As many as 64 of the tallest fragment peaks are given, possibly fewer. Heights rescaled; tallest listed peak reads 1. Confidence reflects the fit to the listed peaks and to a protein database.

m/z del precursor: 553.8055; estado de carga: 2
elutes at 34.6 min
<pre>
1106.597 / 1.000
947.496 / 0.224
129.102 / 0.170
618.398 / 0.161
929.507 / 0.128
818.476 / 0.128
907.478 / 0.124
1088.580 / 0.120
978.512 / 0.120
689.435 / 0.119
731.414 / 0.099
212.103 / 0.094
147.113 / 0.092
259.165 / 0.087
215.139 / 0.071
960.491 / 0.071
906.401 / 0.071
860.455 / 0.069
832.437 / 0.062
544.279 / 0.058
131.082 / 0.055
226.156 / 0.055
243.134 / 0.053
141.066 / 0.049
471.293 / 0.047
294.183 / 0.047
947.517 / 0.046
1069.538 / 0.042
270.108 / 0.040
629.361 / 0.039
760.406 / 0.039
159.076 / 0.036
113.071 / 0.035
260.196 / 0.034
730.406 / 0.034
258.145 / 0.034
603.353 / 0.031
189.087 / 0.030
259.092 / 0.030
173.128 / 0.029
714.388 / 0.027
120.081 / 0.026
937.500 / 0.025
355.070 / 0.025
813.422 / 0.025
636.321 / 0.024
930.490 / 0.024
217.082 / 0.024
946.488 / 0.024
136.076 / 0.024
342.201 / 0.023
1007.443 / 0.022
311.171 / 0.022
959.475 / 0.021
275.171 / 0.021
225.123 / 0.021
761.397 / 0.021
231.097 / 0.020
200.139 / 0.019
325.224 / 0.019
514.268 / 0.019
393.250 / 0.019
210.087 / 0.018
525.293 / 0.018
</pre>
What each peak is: 147.113 = y1+ +K, 275.171 = y2+ +Q, 471.293 = y4+ +PV, 629.361 = y6+ +GT, 760.406 = y7+ +M, 907.478 = y8+ +F, 978.512 = y9+ +A, 200.139 = b2+ +KA, 636.321 = b6+, 832.437 = b8+ +PV, 960.491 = b9+ +Q, 129.102 = y1-H2O+, 258.145 = y2-NH3+, 1106.597 = precursor+, 120.081 = Imm-F
What it could be:
#1 KAFMGTPVQK (99%)
Modifications: none
Precursor mass error: +0.9 ppm
Share of listed intensity explained: 43%
Bonds covered: 7 of 9
Protein match: Proliferation marker protein Ki-67 (MKI67, P46013)
Stretches of unproven order: G5-T6, P7-V8
Another precursor seems to contribute: GTEEAPKVFK, charge 2, m/z 553.30; its peaks: 159.076 = b2+, 294.183 = y2+, 393.250 = y3+, 618.398 = y5+, 689.435 = y6+, 818.476 = y7+, 947.517 = y8+

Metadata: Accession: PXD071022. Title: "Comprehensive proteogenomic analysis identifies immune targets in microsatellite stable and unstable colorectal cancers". The sample was taken from Homo sapiens. Experimental condition: material: primary tumor tissue (colon); clinical group: colorectal adenocarcinoma; extract: HLA class I peptides (W6/32 immunoprecipitation). Digestion enzyme: none used. The mass spectrometer used for acquisition was Orbitrap Ascend.